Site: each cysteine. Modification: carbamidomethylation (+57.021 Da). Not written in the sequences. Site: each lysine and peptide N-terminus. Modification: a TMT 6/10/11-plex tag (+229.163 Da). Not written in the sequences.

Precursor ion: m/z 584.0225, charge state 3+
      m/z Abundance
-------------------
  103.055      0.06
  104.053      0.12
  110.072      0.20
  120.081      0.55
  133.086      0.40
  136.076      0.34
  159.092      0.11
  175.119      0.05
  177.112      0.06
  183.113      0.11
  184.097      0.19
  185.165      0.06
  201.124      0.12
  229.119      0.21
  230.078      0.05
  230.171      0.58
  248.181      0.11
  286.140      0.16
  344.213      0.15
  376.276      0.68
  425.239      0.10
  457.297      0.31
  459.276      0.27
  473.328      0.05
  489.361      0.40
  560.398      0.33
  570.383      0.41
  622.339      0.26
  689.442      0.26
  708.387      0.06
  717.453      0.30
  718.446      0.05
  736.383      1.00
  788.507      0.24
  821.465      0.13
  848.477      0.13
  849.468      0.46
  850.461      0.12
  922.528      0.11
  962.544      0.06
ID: GATYNIIVEALK, probability 0.99
Mass error: +0.8 ppm; Cleavages seen: 9 of 11; Organism: Felis catus
Explained peaks: 736.383 = b5, 376.276 = y1, 230.171 = tag ion, 849.468 = b6, 489.361 = y2, 136.076 = immonium Y, 560.398 = y3, 459.276 = b3, 689.442 = y4, 622.339 = b4, 788.507 = y5, 229.119 = int(VE), 201.124 = int(VE-CO), 962.544 = b7, 708.387 = a5

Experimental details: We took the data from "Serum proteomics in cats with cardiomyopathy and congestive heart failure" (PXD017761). Source organism: Felis catus. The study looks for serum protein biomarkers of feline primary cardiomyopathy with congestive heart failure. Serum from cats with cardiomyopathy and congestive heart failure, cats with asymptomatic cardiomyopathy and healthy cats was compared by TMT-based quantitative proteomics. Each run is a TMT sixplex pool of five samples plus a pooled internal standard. Protein digestion was performed with trypsin. Spectrometer: Q Exactive.